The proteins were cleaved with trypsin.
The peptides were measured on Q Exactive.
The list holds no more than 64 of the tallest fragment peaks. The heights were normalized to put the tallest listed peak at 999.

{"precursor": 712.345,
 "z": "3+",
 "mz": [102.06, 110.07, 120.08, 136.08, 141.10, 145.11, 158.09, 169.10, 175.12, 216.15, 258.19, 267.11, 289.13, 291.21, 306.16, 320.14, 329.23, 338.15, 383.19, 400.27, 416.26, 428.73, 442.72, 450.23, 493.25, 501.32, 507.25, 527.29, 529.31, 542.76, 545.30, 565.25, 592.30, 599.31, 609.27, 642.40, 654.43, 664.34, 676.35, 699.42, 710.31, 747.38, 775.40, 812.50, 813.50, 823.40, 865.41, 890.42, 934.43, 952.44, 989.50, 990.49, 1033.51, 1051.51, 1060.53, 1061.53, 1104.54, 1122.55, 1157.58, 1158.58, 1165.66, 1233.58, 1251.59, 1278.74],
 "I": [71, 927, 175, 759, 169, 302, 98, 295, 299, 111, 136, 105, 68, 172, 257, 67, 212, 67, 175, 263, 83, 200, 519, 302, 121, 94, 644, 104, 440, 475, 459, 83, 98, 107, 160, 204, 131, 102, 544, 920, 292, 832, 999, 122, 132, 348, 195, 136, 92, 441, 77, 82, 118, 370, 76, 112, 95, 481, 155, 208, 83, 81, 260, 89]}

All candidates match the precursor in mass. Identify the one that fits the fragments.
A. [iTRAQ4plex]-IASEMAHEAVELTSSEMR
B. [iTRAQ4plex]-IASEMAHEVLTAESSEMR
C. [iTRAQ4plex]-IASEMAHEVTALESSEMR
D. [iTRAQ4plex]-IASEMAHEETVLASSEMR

Candidate A. Ion types: b and y; matched: 19 for A, 13 for B, 13 for C and 13 for D.

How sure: 0.99
Interpreted peaks: 102.06 immonium E, 110.07 immonium H, 145.11 whole tag, 158.09 y1-NH3+, 175.12 y1+, 258.19 b1+, 267.11 internal HE, 289.13 y2-NH3+, 306.16 y2+, 320.14 internal AHE-H2O, 329.23 b2+, 338.15 internal AHE, 416.26 b3+, 442.72 b7++, 507.25 b8++, 527.29 b4-H2O+, 542.76 b9++, 545.30 b4+, 592.30 b10++, 609.27 y5+, 676.35 b5+, 710.31 y6+, 747.38 b6+, 823.40 y7+, 934.43 y8-H2O+, 952.44 y8+, 1051.51 y9+, 1104.54 y10-H2O+, 1122.55 y10+, 1233.58 y11-H2O+, 1251.59 y11+